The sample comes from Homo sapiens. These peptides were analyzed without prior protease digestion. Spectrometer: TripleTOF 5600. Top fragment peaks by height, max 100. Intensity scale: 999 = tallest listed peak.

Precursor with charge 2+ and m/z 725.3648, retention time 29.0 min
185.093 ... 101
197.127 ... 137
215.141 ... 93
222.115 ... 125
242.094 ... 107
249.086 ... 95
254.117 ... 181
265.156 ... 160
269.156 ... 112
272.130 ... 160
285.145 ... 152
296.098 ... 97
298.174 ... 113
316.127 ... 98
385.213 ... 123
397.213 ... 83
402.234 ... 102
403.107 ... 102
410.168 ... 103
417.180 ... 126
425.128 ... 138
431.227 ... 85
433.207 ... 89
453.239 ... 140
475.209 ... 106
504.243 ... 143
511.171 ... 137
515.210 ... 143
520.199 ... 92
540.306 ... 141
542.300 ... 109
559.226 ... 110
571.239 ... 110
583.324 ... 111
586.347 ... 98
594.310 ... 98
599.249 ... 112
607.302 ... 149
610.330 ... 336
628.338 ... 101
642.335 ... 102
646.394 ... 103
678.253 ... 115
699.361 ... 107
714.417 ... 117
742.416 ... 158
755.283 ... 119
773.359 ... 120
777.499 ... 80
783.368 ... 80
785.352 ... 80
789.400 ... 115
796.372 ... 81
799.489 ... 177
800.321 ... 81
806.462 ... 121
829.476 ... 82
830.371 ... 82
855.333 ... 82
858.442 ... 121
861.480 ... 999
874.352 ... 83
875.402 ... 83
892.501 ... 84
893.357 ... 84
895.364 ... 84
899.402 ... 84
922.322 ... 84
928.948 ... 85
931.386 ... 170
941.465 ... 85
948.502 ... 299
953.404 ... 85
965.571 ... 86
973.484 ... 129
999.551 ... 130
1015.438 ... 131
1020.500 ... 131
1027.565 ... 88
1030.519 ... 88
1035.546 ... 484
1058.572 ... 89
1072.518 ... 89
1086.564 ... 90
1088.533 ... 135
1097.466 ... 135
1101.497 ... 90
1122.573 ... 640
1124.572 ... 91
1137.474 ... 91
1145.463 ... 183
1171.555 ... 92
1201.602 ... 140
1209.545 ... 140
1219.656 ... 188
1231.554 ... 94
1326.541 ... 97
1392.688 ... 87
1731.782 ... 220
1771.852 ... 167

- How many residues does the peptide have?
  The peptide has 13 residues.

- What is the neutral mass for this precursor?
  1448.715 Da; that is (m/z − 1.00728) times 2.

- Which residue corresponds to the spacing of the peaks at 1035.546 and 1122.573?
  The two peaks differ by 87.027; this matches serine (S), residue mass 87.032.

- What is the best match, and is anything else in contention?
  * (ac)-TSPSSSPVFRLET (99%)

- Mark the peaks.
  SPVF internal 431.227
b6-H2O 571.239
y11²⁺ 610.330
b8 785.352
y7 861.480
y8 948.502
y9 1035.546
b10 1088.533
y10 1122.573
b11 1201.602
y11 1219.656

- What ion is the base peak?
  The signal at m/z 861.480 corresponds to y7, namely the last 7 residues (PVFRLET), charge 1+.

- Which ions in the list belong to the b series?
  b8, b10 and b11.